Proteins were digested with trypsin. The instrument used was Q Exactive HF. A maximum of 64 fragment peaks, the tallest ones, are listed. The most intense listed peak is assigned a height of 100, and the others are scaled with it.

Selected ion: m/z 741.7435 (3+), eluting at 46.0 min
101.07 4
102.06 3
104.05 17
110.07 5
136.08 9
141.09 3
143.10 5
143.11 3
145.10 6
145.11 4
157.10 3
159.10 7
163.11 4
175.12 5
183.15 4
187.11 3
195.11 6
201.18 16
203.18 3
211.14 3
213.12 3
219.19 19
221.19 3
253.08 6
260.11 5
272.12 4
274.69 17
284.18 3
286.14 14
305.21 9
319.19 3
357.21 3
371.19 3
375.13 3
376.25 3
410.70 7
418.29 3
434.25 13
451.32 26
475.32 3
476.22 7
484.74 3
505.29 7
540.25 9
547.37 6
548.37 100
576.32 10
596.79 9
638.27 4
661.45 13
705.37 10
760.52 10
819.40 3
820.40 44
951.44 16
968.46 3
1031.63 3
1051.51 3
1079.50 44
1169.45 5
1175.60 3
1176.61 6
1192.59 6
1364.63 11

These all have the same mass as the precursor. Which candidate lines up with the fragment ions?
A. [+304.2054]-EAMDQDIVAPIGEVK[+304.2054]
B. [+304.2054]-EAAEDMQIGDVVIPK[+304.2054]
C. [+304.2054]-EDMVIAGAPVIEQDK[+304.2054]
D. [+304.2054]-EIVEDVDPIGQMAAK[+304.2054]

Best fit: B
b and y ions matched in the spectrum: 3 for A, 15 for B, 2 for C and 2 for D.

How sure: very high, 99%
Peaks accounted for: y1 451.32, y2 548.37, y2^2 274.69, y3 661.45, y4 760.52, y7 1031.63, b1 434.25, b2 505.29, b3 576.32, b4 705.37, b5 820.40, b6 951.44, b7 1079.50, b8 1192.59, b10 1364.63, IP-CO internal 183.15, IP internal 211.14, MQ internal 260.11, AAE internal 272.12, IGD internal 286.14, GDVV internal 371.19, DMQ internal 375.13, imm Q 101.07, imm E 102.06, imm M 104.05, intact tag 305.21